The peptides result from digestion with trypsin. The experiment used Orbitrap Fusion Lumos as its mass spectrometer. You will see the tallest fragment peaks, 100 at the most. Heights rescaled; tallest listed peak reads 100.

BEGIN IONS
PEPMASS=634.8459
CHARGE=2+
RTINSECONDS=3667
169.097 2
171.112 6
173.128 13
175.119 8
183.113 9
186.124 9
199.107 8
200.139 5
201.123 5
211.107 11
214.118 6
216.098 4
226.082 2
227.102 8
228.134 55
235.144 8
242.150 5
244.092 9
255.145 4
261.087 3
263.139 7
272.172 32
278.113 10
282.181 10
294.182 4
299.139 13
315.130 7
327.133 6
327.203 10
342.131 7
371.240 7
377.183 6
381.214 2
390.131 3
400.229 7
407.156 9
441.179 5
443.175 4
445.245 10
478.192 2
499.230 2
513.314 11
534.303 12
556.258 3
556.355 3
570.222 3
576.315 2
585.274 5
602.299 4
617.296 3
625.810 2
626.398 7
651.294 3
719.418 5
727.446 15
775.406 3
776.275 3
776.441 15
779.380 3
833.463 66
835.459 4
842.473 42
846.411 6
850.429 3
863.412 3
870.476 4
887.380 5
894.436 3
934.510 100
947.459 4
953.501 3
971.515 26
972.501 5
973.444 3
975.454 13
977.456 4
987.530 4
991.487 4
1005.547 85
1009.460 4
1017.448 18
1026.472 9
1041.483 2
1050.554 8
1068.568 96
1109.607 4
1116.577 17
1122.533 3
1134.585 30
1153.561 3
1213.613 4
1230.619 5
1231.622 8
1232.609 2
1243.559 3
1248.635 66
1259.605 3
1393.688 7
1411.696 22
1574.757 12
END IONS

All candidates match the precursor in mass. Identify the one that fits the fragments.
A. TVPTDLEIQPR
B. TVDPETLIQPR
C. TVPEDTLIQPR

Option C, TVPEDTLIQPR. Compare the matched b and y ions: 8 for A, 8 for B and 10 for C.

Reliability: 0.99
Peak annotations:
1068.568,y_9
842.473,y_7
272.172,y_2
971.515,y_8
727.446,y_6
173.128,a_2
513.314,y_4
183.113,b_2-H2O
1050.554,y_9-H2O
175.119,y_1
626.398,y_5
400.229,y_3
342.131,internal-PED
201.123,b_2
443.175,internal-PEDT
255.145,y_2-NH3
556.258,internal-PEDTL
953.501,y_8-H2O